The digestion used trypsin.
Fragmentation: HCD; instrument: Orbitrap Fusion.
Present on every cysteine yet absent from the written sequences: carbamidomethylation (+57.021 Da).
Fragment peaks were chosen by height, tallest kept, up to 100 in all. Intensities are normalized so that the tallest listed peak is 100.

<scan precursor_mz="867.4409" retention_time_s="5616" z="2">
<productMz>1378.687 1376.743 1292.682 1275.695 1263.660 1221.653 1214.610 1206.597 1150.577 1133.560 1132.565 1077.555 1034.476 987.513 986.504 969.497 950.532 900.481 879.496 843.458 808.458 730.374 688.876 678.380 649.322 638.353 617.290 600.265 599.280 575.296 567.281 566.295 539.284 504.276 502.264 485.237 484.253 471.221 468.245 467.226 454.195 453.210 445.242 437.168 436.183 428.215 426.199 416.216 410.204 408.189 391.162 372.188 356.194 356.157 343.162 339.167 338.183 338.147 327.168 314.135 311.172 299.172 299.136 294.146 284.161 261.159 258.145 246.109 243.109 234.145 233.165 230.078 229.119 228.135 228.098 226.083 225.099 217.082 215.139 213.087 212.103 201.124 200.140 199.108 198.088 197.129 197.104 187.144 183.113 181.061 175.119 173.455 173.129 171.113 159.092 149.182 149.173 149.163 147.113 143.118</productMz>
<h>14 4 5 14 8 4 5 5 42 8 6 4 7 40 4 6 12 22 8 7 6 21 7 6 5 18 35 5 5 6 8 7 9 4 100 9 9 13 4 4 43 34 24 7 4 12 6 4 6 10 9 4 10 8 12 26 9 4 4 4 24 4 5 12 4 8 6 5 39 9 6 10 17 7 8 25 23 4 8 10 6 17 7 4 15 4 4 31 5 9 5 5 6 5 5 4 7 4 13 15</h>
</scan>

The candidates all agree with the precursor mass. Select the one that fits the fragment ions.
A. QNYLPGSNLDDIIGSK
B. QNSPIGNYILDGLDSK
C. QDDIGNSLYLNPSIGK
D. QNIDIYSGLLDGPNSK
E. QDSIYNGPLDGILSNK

D, i.e. QNIDIYSGLLDGPNSK.

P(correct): 0.99
Assignments:
143.118	int(GL-CO)
147.113	y1
171.113	int(GL)
200.140	int(NI-CO)
201.124	int(ID-CO)
212.103	int(PN)
225.099	b2-H2O
226.083	b2-NH3
228.135	int(NI)
229.119	int(ID)
234.145	y2
243.109	b2
258.145	int(SGL)
299.136	int(PNS)
338.183	b3-H2O
339.167	b3-NH3
343.162	int(NID)
356.157	int(GPNS)
356.194	b3
428.215	y4-NH3
445.242	y4
453.210	b4-H2O
454.195	b4-NH3
471.221	b4
484.253	y5-H2O
485.237	y5-NH3
502.264	y5
566.295	b5-H2O
567.281	b5-NH3
599.280	y6-H2O
600.265	y6-NH3
617.290	y6
730.374	y7
843.458	y8
900.481	y9
969.497	y10-H2O
986.504	b9-H2O
987.513	y10
1132.565	y11-H2O
1133.560	y11-NH3
1150.577	y11
1214.610	b11-H2O
1263.660	y12
1378.687	y13